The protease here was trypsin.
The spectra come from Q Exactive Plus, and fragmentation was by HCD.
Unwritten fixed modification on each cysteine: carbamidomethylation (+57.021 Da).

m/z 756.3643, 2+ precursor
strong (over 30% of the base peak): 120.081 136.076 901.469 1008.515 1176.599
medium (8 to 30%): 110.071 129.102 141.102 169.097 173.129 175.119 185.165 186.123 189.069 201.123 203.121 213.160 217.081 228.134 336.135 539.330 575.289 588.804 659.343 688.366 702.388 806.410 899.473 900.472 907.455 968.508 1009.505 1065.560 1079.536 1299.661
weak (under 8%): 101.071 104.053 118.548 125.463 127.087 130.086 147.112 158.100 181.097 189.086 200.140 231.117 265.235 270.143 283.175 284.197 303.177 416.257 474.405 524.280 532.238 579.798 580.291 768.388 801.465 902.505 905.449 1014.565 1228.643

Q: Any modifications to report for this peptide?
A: None.

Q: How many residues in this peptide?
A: The peptide is 13 residues long.

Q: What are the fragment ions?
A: 175.119 y_1 +R | 303.177 y_2 +Q | 416.257 y_3 +I | 659.343 y_5 +QD | 806.410 y_6 +F | 907.455 y_7 +T | 1008.515 y_8 +T | 1079.536 y_9 +A | 1176.599 y_10 +P | 588.804 y_10++ | 189.069 b_2 +MG | 336.135 b_3 +F | 579.798 y_10-H2O++ | 580.291 y_10-NH3++ | 270.143 internal-PAT | 101.071 immonium Q | 104.053 immonium M | 120.081 immonium F

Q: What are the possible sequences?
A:
* MGFPATTFQDIQR - 90%